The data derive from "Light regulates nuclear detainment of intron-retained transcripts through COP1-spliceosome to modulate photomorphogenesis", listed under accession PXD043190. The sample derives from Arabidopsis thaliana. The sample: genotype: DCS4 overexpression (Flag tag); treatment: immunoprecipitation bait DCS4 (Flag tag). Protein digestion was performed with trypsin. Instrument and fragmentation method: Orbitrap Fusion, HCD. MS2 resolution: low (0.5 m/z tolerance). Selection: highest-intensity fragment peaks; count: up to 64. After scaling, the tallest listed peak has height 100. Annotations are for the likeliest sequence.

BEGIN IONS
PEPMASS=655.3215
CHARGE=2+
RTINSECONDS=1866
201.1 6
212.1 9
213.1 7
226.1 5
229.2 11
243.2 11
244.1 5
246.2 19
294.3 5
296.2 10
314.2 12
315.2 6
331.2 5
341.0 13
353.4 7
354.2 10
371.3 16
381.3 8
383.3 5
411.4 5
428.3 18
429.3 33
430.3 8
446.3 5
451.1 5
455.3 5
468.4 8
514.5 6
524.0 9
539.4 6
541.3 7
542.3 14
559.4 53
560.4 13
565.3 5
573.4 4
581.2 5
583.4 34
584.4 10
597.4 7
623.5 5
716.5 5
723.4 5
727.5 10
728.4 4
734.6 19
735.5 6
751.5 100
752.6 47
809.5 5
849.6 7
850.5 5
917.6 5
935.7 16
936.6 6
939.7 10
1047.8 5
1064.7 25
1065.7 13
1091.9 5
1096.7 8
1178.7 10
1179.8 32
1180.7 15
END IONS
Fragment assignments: 246.2 y2 +NL, 559.4 y5 +PSE, 727.5 y7 +PA, 939.7 y9 +PD, 243.2 b2 +KN, 371.3 b3 +Q, 468.4 b4 +P, 583.4 b5 +D, 341.0 b6++ +P, 751.5 b7 +A, 935.7 b9 +PS, 1064.7 b10 +E, 1178.7 b11 +N, 229.2 y2-NH3, 541.3 y5-H2O, 542.3 y5-NH3, 226.1 b2-NH3, 353.4 b3-H2O, 354.2 b3-NH3, 565.3 b5-H2O, 734.6 b7-NH3, 917.6 b9-H2O, 1047.8 b10-NH3, 723.4 a7, 560.4 y5 isotope, 584.4 b5 isotope, 728.4 y7 isotope, 735.5 b7-NH3 isotope, 752.6 b7 isotope, 936.6 b9 isotope, 1065.7 b10 isotope
Putative peptide: KNQPDPAPSENL
Assignment confidence: 99%
Modified residues: none
Molecular formula: C55H88N16O21
Calculated mass: 1308.6310 Da
Error: -1.9 ppm
Bond coverage: 9 of 11
Protein match: (thale cress) hypothetical protein (AXX17_At1g17890, A0A178W6J0)
Residues: 136-147
Species: Arabidopsis thaliana
Precursor neutral mass: 1308.628 Da
Termini: one end was not made by the enzyme